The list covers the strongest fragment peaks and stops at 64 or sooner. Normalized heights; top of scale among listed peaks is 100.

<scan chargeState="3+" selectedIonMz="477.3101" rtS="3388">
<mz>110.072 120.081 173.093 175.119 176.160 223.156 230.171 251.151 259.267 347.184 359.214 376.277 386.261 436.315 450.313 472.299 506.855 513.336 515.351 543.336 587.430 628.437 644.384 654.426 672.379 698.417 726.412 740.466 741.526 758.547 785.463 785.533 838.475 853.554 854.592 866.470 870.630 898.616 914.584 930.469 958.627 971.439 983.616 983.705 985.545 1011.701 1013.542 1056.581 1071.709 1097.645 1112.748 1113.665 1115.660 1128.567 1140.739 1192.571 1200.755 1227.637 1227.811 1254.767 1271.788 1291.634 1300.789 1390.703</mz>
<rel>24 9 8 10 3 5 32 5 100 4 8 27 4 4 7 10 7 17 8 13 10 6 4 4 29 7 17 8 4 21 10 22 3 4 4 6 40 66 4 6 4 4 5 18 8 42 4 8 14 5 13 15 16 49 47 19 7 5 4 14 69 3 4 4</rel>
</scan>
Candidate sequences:
1. [TMT6plex]-EIAEILK[TMT6plex]R (strong, 90%)
Modifications: a TMT 6/10/11-plex tag on the N-terminus and a TMT 6/10/11-plex tag on K7
Molecular formula: C59[13C]8H118N14[15N]2O17
Share of listed intensity explained: 18%
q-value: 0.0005
From protein: Small ribosomal subunit protein uS8 (rpsH, P12879)
Protein positions: 35-42
Organism: Bacillus subtilis
Order not shown by the fragments: L6-K7
Annotated peaks: 175.119 [y1+], 230.171 [intact tag], 359.214 [b1+], 472.299 [b2+], 515.351 [y2-NH3+], 543.336 [b3+], 628.437 [y3-NH3+], 644.384 [a4+], 672.379 [b4+], 741.526 [y4-NH3+], 758.547 [y4+], 785.463 [b5+], 958.627 [y6+], 1071.709 [y7+]

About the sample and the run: The sample is from Bacillus subtilis PY79. Recorded for this sample: strain: PY79; material: mature spores; extract: high pH reversed-phase peptide fraction; fraction: 5. Digested with trypsin. The instrument was Orbitrap Fusion.